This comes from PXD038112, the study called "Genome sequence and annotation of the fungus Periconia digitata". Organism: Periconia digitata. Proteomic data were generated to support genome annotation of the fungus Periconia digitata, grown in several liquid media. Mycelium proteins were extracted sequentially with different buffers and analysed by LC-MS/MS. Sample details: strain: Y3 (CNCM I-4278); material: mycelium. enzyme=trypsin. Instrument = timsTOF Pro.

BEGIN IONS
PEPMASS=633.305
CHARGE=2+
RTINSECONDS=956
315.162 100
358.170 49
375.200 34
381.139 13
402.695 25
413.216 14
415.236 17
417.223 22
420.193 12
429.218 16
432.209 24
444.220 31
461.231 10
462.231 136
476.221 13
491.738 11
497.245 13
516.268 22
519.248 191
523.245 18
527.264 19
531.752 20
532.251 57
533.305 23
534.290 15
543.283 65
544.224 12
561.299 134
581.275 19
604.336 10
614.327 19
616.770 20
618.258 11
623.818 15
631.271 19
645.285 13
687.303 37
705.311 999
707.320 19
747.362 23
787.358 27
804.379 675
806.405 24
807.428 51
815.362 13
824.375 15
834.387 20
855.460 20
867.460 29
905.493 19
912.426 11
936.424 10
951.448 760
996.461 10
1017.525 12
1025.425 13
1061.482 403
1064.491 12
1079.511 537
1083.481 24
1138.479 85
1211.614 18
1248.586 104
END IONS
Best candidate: SVQFVADSEQR
Confidence in the match: confident, 99%
Alternatives: n/a
Theoretical neutral mass: 1264.6048 Da
Intensity explained: 74%
Backbone bonds with an ion: 6 of 10
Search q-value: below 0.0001
Protein's organism: Periconia digitata
Measured neutral mass: 1264.595 Da
Order not fixed by the main ion series: S1-V2, A6-D7, E9-R11
Peak annotations: 315.162 (b3); 375.200 (VQF internal); 402.695 (y7 2+); 444.220 (b4-H2O); 462.231 (b4); 519.248 (y4); 533.305 (a5); 543.283 (b5-H2O); 561.299 (b5); 581.275 (y10-NH3 2+); 614.327 (b6-H2O); 687.303 (y6-H2O); 705.311 (y6); 747.362 (b7); 787.358 (y7-NH3); 804.379 (y7); 834.387 (b8); 951.448 (y8); 1079.511 (y9)